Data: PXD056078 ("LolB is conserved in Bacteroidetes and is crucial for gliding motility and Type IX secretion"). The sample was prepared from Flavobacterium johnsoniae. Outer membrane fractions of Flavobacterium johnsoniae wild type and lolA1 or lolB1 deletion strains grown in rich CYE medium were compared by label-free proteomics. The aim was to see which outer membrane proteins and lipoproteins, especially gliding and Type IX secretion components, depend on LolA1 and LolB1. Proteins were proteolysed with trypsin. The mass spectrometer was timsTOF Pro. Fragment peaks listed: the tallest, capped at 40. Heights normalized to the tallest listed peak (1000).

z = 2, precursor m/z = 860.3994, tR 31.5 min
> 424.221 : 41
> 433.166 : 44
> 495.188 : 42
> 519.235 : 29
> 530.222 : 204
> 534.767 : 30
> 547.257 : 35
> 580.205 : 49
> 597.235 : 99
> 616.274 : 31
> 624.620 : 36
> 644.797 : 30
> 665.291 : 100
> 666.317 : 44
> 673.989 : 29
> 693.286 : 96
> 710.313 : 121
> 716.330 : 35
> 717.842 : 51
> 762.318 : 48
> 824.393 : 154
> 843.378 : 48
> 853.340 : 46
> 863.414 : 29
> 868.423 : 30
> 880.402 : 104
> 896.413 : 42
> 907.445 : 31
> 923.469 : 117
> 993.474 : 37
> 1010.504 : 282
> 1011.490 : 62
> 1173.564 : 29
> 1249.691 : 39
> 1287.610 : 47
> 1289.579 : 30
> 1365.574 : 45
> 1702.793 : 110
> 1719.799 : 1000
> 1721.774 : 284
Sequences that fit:
- IGDFNYSVSANGAYNK (prob. 99%)
PTMs: none; Precursor error: -3.4 ppm; Intensity explained: 35%; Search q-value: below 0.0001; From protein: TonB-linked outer membrane protein, SusC/RagA family (SAMN05444388_10926, A0A1M5RVJ0); Protein positions: 765-780
Assigned peaks:
- y3, 424.221
- b5-NH3, 530.222
- b5, 547.257
- y6, 666.317
- b6-NH3, 693.286
- b6, 710.313
- y13²⁺, 717.842
- y8, 824.393
- a8, 868.423
- b8, 896.413
- y9, 923.469
- y10-NH3, 993.474
- y10, 1010.504
- y11, 1173.564
- y12, 1287.610